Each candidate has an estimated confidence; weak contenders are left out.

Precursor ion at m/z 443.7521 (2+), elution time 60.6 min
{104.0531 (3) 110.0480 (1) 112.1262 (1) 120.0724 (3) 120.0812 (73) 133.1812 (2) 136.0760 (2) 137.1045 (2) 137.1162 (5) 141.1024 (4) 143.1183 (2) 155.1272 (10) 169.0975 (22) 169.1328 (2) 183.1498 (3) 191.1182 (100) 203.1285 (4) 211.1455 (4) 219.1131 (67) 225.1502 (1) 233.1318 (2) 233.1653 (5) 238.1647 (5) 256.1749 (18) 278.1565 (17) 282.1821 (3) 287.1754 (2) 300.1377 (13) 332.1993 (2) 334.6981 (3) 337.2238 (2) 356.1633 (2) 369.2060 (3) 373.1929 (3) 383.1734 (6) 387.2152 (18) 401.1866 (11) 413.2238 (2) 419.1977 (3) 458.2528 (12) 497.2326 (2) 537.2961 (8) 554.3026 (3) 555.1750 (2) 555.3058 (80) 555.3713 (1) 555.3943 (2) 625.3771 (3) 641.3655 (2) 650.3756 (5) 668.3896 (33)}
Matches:
1. AFLPAMTK[+8.0142] (99%)
Modified residues: a heavy SILAC label on K8
Formula: C35[13C]6H67N7[15N]2O10S
Monoisotopic mass: 885.4874 Da
Matched intensity: 90%
Protein match: Estradiol 17-beta-dehydrogenase 11 (HSD17B11, Q8NBQ5)
Observed mass: 885.490 Da
Residues the ladder does not order: A1-F2
Assignments: {"imm(M)": 104.0531, "imm(F)": 120.0812, "y1-H2O": 137.1162, "internal-PA-CO": 141.1024, "y1": 155.1272, "internal-PA": 169.0975, "internal-LP-CO": 183.1498, "a2": 191.1182, "internal-LP": 211.1455, "b2": 219.1131, "y2-H2O": 238.1647, "y2": 256.1749, "y5++": 278.1565, "internal-LPA": 282.1821, "internal-PAM": 300.1377, "b3": 332.1993, "y6++": 334.6981, "y3-H2O": 369.2060, "y3": 387.2152, "internal-PAMT": 401.1866, "internal-LPAM": 413.2238, "y4": 458.2528, "y5-H2O": 537.2961, "y5": 555.3058, "y6-H2O": 650.3756, "y6": 668.3896}

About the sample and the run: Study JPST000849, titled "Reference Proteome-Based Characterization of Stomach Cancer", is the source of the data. The sample comes from Homo sapiens. Conditions of this sample: strain: MKN-45; material: cells; health: stomach cancer; fraction: fraction 7. Protease for the digest: trypsin. Precursors were fragmented using HCD; instrument: Q Exactive.